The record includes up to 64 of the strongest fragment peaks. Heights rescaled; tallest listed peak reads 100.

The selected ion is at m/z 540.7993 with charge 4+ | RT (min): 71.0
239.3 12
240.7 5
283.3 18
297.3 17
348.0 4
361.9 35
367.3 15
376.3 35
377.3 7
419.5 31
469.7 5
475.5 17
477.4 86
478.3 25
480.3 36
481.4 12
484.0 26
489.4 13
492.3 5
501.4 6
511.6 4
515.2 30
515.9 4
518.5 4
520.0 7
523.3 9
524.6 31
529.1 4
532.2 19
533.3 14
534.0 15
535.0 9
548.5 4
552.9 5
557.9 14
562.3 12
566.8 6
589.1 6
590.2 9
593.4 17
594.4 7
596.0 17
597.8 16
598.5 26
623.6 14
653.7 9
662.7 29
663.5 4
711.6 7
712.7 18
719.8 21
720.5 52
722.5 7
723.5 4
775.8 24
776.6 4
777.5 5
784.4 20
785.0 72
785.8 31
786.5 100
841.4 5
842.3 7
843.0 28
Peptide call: [TMT6plex]-HLLEDEEGRDFITK[TMT6plex]
Probability: 99%
Chemical formula: C90[13C]8H156N22[15N]2O30
Precursor mass error: +2.4 ppm
Bonds covered: 10 of 13
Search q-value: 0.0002
Protein: Putative gamma-taxilin 2 (TXLNGY, Q9BZA5)
Residues the ladder does not order: G8-D10, F11-I12
Ion assignments:
239.3 12 y2^2+
240.7 5 b2^2+
283.3 18 unassigned
297.3 17 b3^2+
348.0 4 unassigned
361.9 35 b4^2+
367.3 15 b1
376.3 35 y1
377.3 7 y1 iso1
419.5 31 b5^2+
469.7 5 unassigned
475.5 17 b10^3+
477.4 86 y2
478.3 25 y2 iso1
480.3 36 b2
481.4 12 b2 iso1
484.0 26 b6^2+
489.4 13 unassigned
492.3 5 unassigned
501.4 6 unassigned
511.6 4 unassigned
515.2 30 unassigned
515.9 4 unassigned
518.5 4 unassigned
520.0 7 unassigned
523.3 9 unassigned
524.6 31 b11^3+ or y7-H2O^2+
529.1 4 unassigned
532.2 19 unassigned
533.3 14 unassigned
534.0 15 unassigned
535.0 9 unassigned
548.5 4 b7^2+
552.9 5 unassigned
557.9 14 unassigned
562.3 12 b12^3+
566.8 6 unassigned
589.1 6 unassigned
590.2 9 unassigned
593.4 17 b3
594.4 7 b3 iso1
596.0 17 unassigned
597.8 16 y8^2+
598.5 26 unassigned
623.6 14 unassigned
653.7 9 unassigned
662.7 29 y9^2+
663.5 4 unassigned
711.6 7 unassigned
712.7 18 b10^2+
719.8 21 y10^2+
720.5 52 unassigned
722.5 7 b4
723.5 4 b4 iso1
775.8 24 unassigned
776.6 4 unassigned
777.5 5 unassigned
784.4 20 y11^2+
785.0 72 unassigned
785.8 31 unassigned
786.5 100 unassigned
841.4 5 unassigned
842.3 7 unassigned
843.0 28 unassigned

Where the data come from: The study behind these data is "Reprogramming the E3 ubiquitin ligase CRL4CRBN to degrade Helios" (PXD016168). The sample was prepared from Homo sapiens. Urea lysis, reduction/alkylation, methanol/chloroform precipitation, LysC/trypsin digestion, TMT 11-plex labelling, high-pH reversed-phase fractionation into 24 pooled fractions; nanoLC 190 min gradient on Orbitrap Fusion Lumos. Sample conditions: run type: fraction series; strain: Jurkat; material: cells; health: T-cell acute lymphoblastic leukemia cell line; time: 4 hours; tmt channels: vehicle (DMSO) x3, ALV1 1 µM, ALV2 1 µM; fraction: 9. Enzyme: trypsin. Peptides were fragmented with CID and the spectra were recorded on Orbitrap Fusion Lumos. Fragment m/z values are accurate only to about 0.5.